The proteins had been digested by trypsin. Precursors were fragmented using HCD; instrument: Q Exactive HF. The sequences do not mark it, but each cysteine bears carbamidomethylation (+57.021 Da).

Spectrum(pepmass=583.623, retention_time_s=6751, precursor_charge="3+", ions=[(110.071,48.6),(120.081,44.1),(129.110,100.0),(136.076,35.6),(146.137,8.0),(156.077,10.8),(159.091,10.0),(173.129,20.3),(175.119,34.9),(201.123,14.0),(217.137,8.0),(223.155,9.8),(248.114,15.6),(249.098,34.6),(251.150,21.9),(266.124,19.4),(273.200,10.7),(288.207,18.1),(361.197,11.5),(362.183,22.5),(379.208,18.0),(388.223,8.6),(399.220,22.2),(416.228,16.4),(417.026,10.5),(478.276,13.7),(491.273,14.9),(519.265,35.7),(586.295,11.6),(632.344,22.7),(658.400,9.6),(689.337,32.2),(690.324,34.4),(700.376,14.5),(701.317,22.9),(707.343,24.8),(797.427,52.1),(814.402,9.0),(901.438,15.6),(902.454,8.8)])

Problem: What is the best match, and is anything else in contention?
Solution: QHIVNDMNPGNLHLF
Reliability: 99%

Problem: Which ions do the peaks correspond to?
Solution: y(7) at 797.427; imm H at 110.071; imm F at 120.081; internal PGNLH at 519.265; b(2)-NH3 at 249.098; b(6)-NH3 at 690.324; b(6)-H2O at 689.337; b(6) at 707.343; b(3)-NH3 at 362.183; y(7)++ at 399.220; internal HI at 251.150; b(2) at 266.124; b(3) at 379.208; y(3) at 416.228; b(2)-H2O at 248.114; y(6) at 700.376; b(4) at 478.276; b(3)-H2O at 361.197; internal HI-CO at 223.155

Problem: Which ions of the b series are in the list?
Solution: b2, b3, b4 and b6.

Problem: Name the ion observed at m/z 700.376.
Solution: The ion y(6) accounts for m/z 700.376: the last 6 residues (GNLHLF), charge 1+.

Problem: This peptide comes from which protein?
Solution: Protein NDRG1 (NDRG1, Q92597), residues 213 to 227.

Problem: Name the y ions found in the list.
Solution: y3, y6 and y7.